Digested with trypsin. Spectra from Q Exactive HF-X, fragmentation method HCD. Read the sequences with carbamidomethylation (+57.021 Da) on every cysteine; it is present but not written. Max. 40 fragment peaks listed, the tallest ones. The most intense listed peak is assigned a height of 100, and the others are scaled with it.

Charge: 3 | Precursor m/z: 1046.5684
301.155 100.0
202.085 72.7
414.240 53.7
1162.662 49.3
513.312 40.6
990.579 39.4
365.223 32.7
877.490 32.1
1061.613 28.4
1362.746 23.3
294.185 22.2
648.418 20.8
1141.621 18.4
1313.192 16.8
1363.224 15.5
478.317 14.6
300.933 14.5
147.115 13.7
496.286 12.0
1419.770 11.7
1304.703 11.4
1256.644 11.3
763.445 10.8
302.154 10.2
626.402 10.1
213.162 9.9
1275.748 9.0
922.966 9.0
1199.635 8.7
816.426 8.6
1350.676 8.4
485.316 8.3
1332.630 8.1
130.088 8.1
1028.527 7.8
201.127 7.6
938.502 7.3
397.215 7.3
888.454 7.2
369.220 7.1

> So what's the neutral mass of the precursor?
3136.683 Da. Working: subtract the proton mass 1.00728 from the m/z, then multiply by 3.

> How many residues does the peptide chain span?
A total of 29 residues.

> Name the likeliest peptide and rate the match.
SNVLVLDDPTNHLDLESITALNDGLIAFK
ID confidence: confident
Runners-up: -

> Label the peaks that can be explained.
[(147.115, "y1+"), (294.185, "y2+"), (365.223, "y3+"), (648.418, "y6+"), (763.445, "y7+"), (877.490, "y8+"), (990.579, "y9+"), (1061.613, "y10+"), (1162.662, "y11+"), (1275.748, "y12+"), (1141.621, "y21++"), (1256.644, "y23++"), (1313.192, "y24++"), (202.085, "b2+"), (301.155, "b3+"), (414.240, "b4+"), (513.312, "b5+"), (626.402, "b6+"), (888.454, "b16++"), (130.088, "y1-NH3+"), (397.215, "b4-NH3+"), (496.286, "b5-NH3+"), (922.966, "b17-H2O++"), (485.316, "a5+"), (201.127, "SI internal"), (213.162, "VL internal")]